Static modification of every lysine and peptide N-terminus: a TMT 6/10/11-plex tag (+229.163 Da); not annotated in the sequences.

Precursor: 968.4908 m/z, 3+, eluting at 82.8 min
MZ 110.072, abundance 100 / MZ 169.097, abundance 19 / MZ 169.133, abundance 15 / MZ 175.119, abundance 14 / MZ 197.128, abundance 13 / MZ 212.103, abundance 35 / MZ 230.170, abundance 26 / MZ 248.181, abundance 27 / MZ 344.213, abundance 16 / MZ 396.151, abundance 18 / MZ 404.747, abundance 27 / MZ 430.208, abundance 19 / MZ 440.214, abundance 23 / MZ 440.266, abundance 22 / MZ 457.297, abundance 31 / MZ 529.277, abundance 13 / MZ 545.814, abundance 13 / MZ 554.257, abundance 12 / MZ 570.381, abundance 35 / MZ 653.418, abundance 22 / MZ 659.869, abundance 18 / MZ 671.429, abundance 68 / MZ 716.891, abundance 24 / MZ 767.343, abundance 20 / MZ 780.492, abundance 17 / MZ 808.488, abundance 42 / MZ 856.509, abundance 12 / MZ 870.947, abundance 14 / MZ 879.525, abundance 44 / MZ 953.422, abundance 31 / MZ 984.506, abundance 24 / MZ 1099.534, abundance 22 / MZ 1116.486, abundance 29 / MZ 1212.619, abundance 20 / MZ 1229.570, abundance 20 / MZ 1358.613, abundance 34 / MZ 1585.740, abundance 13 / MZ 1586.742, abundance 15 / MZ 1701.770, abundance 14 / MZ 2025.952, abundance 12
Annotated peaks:
- y1 +R, 175.12
- y6, 767.34
- y7 +W, 953.42
- y8 +Y, 1116.49
- y9 +L, 1229.57
- y10 +E, 1358.61
- y12 +NI, 1585.74
- b1 +N, 344.21
- b2 +I, 457.30
- b3 +I, 570.38
- b4 +T, 671.43
- b5 +H, 808.49
- b5^2, 404.75
- b6 +A, 879.53
- b6^2, 440.27
- b8^2 +PN, 545.81
- b10^2 +LD, 659.87
- b11^2 +N, 716.89
- b4-H2O, 653.42
- a5, 780.49
- int AP, 169.10
- int PN, 212.10
- int PNLD, 440.21
- int PNLDN, 554.26
- immonium H, 110.07
- intact tag, 230.17
- y12 iso1, 1586.74
Sequence: NIITHAPNLDNIELYWNSYNNR
Conf.: very high, 99%
Could also be: none in contention
Molecular formula: C127[13C]4H196N35[15N]O39; Calculated monoisotopic mass: 2902.4565 Da; Precursor mass error: -2.0 ppm; Bonds covered: 15 of 21; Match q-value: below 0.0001; Organism: Equus caballus; Residues whose order the peaks leave open: P7-N8, L9-D10, N17-N21

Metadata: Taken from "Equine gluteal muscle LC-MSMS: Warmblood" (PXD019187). The sample was obtained from Equus caballus. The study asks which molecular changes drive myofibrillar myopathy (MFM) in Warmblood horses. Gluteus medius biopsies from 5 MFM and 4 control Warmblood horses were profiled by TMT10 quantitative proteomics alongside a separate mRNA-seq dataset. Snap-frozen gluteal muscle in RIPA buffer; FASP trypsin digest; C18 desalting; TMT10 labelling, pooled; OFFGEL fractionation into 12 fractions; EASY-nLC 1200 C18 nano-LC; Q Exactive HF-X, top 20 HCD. Recorded for this sample: strain: Warmblood; material: gluteus medius muscle; mixed groups: myofibrillar myopathy and control horses in one TMT10 set; extract: RIPA buffer protein extract, tryptic peptides. The protease used was trypsin.